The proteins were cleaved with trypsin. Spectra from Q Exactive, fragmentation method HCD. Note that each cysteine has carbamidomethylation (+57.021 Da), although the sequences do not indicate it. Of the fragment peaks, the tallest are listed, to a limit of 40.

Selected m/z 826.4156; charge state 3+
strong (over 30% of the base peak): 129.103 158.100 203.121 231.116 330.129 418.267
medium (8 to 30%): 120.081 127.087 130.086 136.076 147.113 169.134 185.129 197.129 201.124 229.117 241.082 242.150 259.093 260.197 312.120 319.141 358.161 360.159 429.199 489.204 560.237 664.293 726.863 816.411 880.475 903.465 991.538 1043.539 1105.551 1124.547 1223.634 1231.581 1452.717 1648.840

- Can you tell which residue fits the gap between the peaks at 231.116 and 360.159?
  The residue mass of glutamate (E) is 129.043, which matches the gap of 129.043.

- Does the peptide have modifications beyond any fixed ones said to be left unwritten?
  The answer is no.

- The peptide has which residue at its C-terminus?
  Lysine, written K.

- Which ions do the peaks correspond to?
  129.103 (y_1-H2O), 130.086 (y_1-NH3), 136.076 (Y immonium), 147.113 (y_1), 169.134 (int VP-CO), 185.129 (int AI), 197.129 (int VP), 201.124 (y_4-NH3 2+), 203.121 (a_2), 229.117 (int VE), 231.116 (b_2), 241.082 (int EE-H2O), 242.150 (int AIG), 259.093 (int EE), 260.197 (y_2), 312.120 (int EEA-H2O), 330.129 (int EEA), 358.161 (int VEE), 360.159 (b_3), 418.267 (y_4), 429.199 (int VEEA), 489.204 (b_4), 560.237 (b_5), 726.863 (y_13 2+), 816.411 (y_15-NH3 2+), 880.475 (y_8), 1043.539 (y_9), 1452.717 (y_13), 1648.840 (y_15)

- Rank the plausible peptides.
  * MVEEAIGVPVSANHYYAIDGTIK (99%)

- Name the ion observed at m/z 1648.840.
  Ion: y_15. m/z: 1648.840. Corresponds to the last 15 residues (PVSANHYYAIDGTIK), charge 1+.

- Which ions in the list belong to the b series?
  b2, b3, b4 and b5.

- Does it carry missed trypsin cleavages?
  None.